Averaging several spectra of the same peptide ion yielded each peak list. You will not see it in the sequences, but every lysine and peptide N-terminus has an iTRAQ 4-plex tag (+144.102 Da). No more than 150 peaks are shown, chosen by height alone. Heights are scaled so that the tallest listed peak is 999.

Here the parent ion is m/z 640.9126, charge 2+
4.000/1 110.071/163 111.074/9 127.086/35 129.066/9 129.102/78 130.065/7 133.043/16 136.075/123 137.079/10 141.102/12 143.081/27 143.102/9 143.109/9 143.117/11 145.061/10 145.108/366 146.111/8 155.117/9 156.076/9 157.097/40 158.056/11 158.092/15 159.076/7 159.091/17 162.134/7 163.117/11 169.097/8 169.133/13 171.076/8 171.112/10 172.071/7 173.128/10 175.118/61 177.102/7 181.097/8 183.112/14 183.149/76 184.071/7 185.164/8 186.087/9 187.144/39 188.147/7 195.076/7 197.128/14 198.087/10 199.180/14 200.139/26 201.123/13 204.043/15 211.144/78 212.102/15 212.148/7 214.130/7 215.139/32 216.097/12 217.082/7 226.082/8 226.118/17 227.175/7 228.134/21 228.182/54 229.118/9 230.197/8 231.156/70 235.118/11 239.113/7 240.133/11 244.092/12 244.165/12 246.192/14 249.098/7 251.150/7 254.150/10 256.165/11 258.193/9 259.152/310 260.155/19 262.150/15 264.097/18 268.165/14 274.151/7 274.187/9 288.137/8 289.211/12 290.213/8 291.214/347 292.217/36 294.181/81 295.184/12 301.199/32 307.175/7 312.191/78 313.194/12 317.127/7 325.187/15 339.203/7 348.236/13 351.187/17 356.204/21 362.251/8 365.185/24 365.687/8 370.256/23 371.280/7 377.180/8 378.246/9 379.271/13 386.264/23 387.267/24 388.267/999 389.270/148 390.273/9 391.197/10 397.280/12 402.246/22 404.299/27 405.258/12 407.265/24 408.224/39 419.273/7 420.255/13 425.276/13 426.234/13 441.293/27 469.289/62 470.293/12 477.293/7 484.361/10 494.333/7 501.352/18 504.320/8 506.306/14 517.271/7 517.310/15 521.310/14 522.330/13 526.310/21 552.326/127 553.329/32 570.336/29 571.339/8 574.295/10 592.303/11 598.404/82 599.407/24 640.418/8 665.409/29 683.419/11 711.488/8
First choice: NPLTIPIPK (99%)
Mods: only the fixed ones
Elemental formula: C55[13C]6H105N13[15N]2O14
Calculated mass: 1279.8107 Da
Peaks accounted for: 291.214 y1, 388.267 y2, 501.352 y3, 598.404 y4, 711.488 y5, 259.152 b1, 356.204 b2, 469.289 b3, 570.336 b4, 683.419 b5, 274.187 y1-NH3, 370.256 y2-H2O, 552.326 b4-H2O, 665.409 b5-H2O, 231.156 a1, 441.293 a3, 183.149 internal PL-CO, 187.144 internal LT-CO, 197.128 internal LT-H2O, 211.144 internal PL, 215.139 internal LT, 294.181 internal PLT-H2O, 312.191 internal PLT, 425.276 internal PLTI, 522.330 internal PLTIP, 145.108 cleaved tag, 146.111 cleaved tag iso1, 188.147 internal LT-CO iso1, 212.148 internal PL iso1, 260.155 b1 iso1, 292.217 y1 iso1, 295.184 internal PLT-H2O iso1, 313.194 internal PLT iso1, 389.270 y2 iso1, 390.273 y2 iso2, 470.293 b3 iso1, 553.329 b4-H2O iso1, 571.339 b4 iso1, 599.407 y4 iso1

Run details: The sample was prepared from Plasmodium falciparum. The spectra were recorded with HCD fragmentation.